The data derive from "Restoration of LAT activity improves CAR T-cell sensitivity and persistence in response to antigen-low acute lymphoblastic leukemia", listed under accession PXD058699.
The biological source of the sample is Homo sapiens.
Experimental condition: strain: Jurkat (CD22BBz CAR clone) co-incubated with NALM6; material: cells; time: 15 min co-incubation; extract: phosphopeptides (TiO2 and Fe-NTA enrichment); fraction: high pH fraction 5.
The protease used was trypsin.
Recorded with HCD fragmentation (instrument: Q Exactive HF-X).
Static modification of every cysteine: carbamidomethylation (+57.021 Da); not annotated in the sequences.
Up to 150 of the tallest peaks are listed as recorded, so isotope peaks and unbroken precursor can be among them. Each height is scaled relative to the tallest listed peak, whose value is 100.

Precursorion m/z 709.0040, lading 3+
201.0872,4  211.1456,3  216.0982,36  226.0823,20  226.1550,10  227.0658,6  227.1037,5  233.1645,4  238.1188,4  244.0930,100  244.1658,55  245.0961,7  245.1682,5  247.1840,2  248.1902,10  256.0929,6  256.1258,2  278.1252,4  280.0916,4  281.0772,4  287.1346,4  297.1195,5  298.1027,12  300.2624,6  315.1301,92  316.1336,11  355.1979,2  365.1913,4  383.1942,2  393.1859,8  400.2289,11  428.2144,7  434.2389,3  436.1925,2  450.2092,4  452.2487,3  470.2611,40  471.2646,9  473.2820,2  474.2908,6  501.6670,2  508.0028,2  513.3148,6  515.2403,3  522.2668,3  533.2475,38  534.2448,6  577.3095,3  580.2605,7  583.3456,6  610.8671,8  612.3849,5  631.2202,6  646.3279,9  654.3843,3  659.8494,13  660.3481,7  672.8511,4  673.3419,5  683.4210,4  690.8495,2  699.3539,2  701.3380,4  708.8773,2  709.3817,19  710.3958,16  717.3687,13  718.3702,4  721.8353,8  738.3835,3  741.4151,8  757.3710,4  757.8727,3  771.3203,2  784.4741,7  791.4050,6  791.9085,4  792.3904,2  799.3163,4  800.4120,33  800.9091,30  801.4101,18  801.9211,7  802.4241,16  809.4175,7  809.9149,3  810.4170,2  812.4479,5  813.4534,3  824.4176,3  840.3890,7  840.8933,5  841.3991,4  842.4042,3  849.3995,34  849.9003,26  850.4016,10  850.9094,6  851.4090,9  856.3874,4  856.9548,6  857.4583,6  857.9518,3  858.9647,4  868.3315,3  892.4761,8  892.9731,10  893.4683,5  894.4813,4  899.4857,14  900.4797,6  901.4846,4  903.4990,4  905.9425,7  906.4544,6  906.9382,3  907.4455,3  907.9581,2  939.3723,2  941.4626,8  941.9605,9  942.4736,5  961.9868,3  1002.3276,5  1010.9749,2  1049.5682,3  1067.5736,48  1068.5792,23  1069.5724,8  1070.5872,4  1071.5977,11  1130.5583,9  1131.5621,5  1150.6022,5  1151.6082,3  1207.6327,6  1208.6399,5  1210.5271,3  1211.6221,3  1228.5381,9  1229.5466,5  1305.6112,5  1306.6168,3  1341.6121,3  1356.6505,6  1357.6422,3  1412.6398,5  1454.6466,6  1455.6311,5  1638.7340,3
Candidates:
1) NEALPSAHGT(+79.97)PASASALPEPK, probability 0.99
PTMs: phosphorylation on T10
Elemental formula: C88H142N25O34P
Calculated mass: 2123.9889 Da
Mass error: +0.6 ppm
Explained intensity: 63%
Neutral mass: 2123.990 Da
Residues whose order the peaks leave open: N1-E2, P5-A7, G9-T10, P11-A12, P18-E19, P20-K21
Interpreted peaks: 244.1658 y2 +PK, 470.2611 y4 +PE, 583.3456 y5 +L, 654.3843 y6 +A, 741.4151 y7 +S, 812.4479 y8 +A, 899.4857 y9 +S, 1067.5736 y11 +PA, 1305.6112 y13 +GT(+79.97), 721.8353 y14^2 +H, 849.3995 y17^2 +PSA, 905.9425 y18^2 +L, 941.4626 y19^2 +A, 244.0930 b2 +NE, 315.1301 b3 +A, 428.2144 b4 +L, 226.1550 y2-H2O, 355.1979 y3-H2O, 452.2487 y4-H2O, 1049.5682 y11-H2O, 1150.6022 y12-H3PO4, 1207.6327 y13-H3PO4, 672.8511 y14-H3PO4^2, 800.4120 y17-H3PO4^2, 840.3890 y17-H2O^2, 856.9548 y18-H3PO4^2, 892.4761 y19-H3PO4^2, 226.0823 b2-H2O, 227.0658 b2-NH3, 297.1195 b3-H2O, 298.1027 b3-NH3, 216.0982 a2, 287.1346 a3, 201.0872 internal EA, 211.1456 internal LP, 227.1037 internal PE, 393.1859 internal PSAH, 450.2092 internal PSAHG, 631.2202 internal PSAHGT(+79.97), 245.0961 b2 M+1, 245.1682 y2 M+1, 316.1336 b3 M+1, 471.2646 y4 M+1, 800.9091 y17-H3PO4^2 M+1, 801.4101 y17-H3PO4^2 M+2, 813.4534 y8 M+1, 840.8933 y17-H2O^2 M+1, 841.3991 y17-H2O^2 M+2, 849.9003 y17^2 M+1, 850.4016 y17^2 M+2, 850.9094 y17^2 M+3, 857.4583 y18-H3PO4^2 M+1, 892.9731 y19-H3PO4^2 M+1, 893.4683 y19-H3PO4^2 M+2, 941.9605 y19^2 M+1, 1068.5792 y11 M+1, 1151.6082 y12-H3PO4 M+1, 1208.6399 y13-H3PO4 M+1, 1306.6168 y13 M+1